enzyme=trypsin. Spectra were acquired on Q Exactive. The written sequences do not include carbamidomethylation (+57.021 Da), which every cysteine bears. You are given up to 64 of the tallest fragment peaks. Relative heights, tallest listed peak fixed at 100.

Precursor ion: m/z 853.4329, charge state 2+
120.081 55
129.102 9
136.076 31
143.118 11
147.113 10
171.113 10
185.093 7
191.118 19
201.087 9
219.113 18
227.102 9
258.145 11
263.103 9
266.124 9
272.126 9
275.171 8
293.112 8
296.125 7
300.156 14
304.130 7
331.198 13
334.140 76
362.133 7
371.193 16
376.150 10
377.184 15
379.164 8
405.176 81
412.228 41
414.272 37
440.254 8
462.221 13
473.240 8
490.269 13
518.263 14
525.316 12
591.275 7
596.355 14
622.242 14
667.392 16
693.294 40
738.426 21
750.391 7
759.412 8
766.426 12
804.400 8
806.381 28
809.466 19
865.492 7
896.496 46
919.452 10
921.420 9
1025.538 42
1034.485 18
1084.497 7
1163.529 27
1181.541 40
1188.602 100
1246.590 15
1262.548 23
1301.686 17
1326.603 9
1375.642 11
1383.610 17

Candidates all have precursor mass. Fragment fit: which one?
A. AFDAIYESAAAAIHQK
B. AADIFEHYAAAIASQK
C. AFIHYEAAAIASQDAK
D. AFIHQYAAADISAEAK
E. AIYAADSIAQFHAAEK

A
How many b and y ions does each candidate match? 17 for A, 5 for B, 2 for C, 3 for D and 2 for E.

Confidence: high
Assignments: 1188.602 y11, 405.176 b4, 334.140 b3, 120.081 imm(F), 896.496 y9, 1025.538 y10, 412.228 y3, 1181.541 b12, 136.076 imm(Y), 1163.529 b12-H2O, 738.426 y7, 191.118 a2, 809.466 y8, 219.113 b2, 1301.686 y12, 667.392 y6, 377.184 a4, 596.355 y5, 518.263 b5, 300.156 DAI internal, 490.269 a5, 525.316 y4, 258.145 y2-NH3, 147.113 y1, 129.102 y1-H2O, 263.103 FD internal, 266.124 HQ internal, 293.112 YE internal, 275.171 y2
Probable co-eluting peptide: SSFGYEDLLACGEEK, 2+, precursor 852.87. Ions: 379.164 b4, 462.221 y4, 919.452 y8, 1034.485 y9, 1383.610 y12